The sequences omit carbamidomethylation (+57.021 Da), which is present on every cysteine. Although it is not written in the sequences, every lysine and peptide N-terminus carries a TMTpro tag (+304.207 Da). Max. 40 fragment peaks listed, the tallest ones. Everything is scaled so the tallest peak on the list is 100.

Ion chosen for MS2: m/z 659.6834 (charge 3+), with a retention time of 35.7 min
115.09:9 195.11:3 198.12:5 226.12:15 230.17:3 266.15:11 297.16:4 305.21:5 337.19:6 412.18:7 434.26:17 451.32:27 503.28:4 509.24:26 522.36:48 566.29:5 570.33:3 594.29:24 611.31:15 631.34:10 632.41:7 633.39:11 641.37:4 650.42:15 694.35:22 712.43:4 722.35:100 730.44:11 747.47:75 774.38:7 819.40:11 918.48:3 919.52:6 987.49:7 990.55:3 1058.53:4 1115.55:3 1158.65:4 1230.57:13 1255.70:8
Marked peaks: 195.11 [int PP], 198.12 [int QP-CO], 226.12 [int QP], 266.15 [int PPA], 297.16 [int PQA], 305.21 [intact tag], 337.19 [int PPAA], 412.18 [int DPQA], 434.26 [b1], 451.32 [y1], 509.24 [int PPAAGD], 522.36 [y2], 566.29 [a2], 594.29 [b2], 632.41 [y3-H2O], 633.39 [y3-NH3], 650.42 [y3], 694.35 [a3], 722.35 [b3], 730.44 [y4-NH3], 747.47 [y4], 819.40 [b4], 919.52 [y6], 987.49 [b6], 990.55 [y7], 1058.53 [b7], 1115.55 [b8], 1158.65 [y9], 1230.57 [b9], 1255.70 [y10]
First choice: ECQPPAAGDPQAK (prob. 99%)
Theoretical neutral mass: 1976.0283 Da | Mass error: +0.1 ppm | Intensity explained: 89% | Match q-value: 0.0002

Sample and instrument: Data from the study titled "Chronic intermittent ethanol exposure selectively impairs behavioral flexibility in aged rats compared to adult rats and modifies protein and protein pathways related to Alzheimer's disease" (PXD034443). The biological material was derived from Rattus norvegicus. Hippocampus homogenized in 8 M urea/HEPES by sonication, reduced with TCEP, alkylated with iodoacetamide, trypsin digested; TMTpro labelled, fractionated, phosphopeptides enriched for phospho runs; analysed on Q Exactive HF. The enzyme used for digestion was trypsin. Instrument = Q Exactive HF.